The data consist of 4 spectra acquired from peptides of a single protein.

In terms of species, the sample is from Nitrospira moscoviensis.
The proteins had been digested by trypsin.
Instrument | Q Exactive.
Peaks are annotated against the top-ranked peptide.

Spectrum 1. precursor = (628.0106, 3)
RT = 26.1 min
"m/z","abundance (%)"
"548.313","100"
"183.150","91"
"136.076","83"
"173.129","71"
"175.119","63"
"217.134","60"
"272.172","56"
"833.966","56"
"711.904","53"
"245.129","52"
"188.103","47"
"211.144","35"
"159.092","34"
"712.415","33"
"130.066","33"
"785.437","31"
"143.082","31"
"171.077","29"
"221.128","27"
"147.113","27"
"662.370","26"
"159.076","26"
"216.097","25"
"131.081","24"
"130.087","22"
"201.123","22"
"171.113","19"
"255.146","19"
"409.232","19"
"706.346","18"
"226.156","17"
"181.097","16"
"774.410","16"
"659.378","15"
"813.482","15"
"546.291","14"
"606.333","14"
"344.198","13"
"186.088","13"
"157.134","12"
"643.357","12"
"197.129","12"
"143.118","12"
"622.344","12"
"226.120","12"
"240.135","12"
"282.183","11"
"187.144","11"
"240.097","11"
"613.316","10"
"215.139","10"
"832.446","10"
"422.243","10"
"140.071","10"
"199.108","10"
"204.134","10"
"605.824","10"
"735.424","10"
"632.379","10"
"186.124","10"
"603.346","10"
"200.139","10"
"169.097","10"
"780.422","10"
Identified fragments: 175.119 = y1 +R, 272.172 = y2 +P, 186.124 = y3++ +V, 622.344 = y5 +HN, 735.424 = y6 +I, 548.313 = y9++ +GFR, 605.824 = y10++ +D, 662.370 = y11++ +L, 711.904 = y12++ +V, 785.437 = y13++ +F, 833.966 = y14++ +P, 216.097 = b2 +NT, 255.146 = y2-NH3, 188.103 = a2, 344.198 = internal PFV
Top candidate: NTPFVLDGFRIHNVPR
Match confidence: almost certain

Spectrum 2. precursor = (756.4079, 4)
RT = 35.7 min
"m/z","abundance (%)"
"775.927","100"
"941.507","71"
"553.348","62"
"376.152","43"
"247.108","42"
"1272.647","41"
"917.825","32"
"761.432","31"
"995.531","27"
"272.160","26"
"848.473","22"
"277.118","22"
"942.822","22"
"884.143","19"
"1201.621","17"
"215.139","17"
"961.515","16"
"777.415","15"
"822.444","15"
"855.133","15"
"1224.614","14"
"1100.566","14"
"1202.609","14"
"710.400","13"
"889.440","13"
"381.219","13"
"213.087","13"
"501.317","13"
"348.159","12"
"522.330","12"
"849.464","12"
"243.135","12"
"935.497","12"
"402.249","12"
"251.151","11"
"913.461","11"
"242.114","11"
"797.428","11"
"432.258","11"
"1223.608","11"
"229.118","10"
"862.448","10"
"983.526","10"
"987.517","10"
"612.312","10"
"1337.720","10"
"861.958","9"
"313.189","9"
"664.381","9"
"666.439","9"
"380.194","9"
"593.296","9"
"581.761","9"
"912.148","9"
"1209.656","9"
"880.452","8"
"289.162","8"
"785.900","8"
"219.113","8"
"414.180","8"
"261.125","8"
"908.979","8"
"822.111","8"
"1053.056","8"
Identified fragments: 289.162 = y2 +NR, 402.249 = y3 +L, 501.317 = y4 +V, 664.381 = y5 +Y, 761.432 = y6 +P, 381.219 = y6++, 848.473 = y7 +S, 995.531 = y8 +F, 1209.656 = y10 +TI, 1337.720 = y11 +Q, 775.927 = y13++ +GR, 861.958 = y15++ +GD, 822.111 = y21+++, 855.133 = y22+++ +V, 884.143 = y23+++ +S, 917.825 = y24+++ +T, 941.507 = y25+++ +A, 272.160 = b3 +SLA, 912.148 = b25+++, 348.159 = internal SPY, 822.444 = y21+++ isotope
Top candidate: SLATSVETIRELGDGRQTIFSPYVLNR
Match confidence: almost certain

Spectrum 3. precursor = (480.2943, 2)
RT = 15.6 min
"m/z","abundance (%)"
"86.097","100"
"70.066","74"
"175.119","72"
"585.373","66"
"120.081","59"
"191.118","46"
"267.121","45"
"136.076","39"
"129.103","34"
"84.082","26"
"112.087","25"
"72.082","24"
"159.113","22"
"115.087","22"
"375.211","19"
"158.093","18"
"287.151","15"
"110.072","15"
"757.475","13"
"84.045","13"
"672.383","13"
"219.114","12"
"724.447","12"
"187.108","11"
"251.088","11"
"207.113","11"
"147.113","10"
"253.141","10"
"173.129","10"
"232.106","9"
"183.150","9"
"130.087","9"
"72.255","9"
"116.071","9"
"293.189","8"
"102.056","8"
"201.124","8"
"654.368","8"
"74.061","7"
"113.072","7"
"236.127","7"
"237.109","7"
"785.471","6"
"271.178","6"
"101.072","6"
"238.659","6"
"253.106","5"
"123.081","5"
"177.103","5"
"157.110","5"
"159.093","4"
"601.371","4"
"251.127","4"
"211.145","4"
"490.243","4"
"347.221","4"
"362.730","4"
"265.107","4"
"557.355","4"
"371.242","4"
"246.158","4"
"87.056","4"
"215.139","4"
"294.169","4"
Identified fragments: 175.119 = y1 +R, 585.373 = y5, 293.189 = y5++, 371.242 = y6++ +R, 219.114 = b2 +AF, 375.211 = b3 +R, 672.383 = b6 +PIS, 785.471 = b7 +L, 157.110 = y1-H2O, 158.093 = y1-NH3, 271.178 = y2-NH3, 724.447 = y6-NH3, 362.730 = y6-NH3++, 654.368 = b6-H2O, 191.118 = a2, 347.221 = a3, 757.475 = a7, 173.129 = internal IS-CO, 183.150 = internal PI-CO, 201.124 = internal IS, 211.145 = internal PI, 70.066 = P immonium, 86.097 = L/I immonium, 112.087 = R-NH3 immonium, 120.081 = F immonium
Top candidate: AFRPISLR
Match confidence: highly likely

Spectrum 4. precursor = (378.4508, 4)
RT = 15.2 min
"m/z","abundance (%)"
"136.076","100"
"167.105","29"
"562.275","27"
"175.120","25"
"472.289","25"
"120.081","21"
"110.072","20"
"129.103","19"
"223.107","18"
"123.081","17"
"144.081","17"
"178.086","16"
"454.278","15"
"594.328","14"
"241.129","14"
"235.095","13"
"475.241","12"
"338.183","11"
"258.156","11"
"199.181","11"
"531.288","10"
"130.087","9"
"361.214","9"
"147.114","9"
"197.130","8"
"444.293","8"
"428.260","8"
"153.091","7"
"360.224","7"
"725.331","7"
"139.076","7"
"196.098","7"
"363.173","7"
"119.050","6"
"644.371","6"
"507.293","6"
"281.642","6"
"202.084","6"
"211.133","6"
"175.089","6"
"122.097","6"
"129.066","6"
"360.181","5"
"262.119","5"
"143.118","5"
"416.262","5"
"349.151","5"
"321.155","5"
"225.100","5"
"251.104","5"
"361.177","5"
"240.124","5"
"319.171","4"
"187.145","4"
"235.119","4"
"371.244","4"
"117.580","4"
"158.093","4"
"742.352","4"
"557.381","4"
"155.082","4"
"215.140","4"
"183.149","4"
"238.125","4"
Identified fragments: 175.120 = y1 +R, 338.183 = y2 +Y, 475.241 = y3 +H, 238.125 = y3++, 562.275 = y4 +S, 281.642 = y4++, 363.173 = y5++ +Y, 258.156 = b2 +TR, 371.244 = b3 +L, 472.289 = b4 +T, 158.093 = y1-NH3, 321.155 = y2-NH3, 241.129 = b2-NH3, 454.278 = b4-H2O, 444.293 = a4, 187.145 = internal LT-CO, 197.130 = internal LT-H2O, 202.084 = internal GGS, 215.140 = internal LT, 223.107 = internal SY-CO, 225.100 = internal SH, 251.104 = internal SY, 110.072 = H immonium, 136.076 = Y immonium
Top candidate: TRLTIGGSYSHYR
Match confidence: almost certain

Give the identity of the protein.
TonB-dependent receptor (NITMOv2_1614, A0A0K2GAR6).

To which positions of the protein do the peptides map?
TRLTIGGSYSHYR (264-276), SLATSVETIRELGDGRQTIFSPYVLNR (397-423), AFRPISLR (488-495), NTPFVLDGFRIHNVPR (599-614).

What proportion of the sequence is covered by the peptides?
Coverage: 64 of 715 residues, 9%.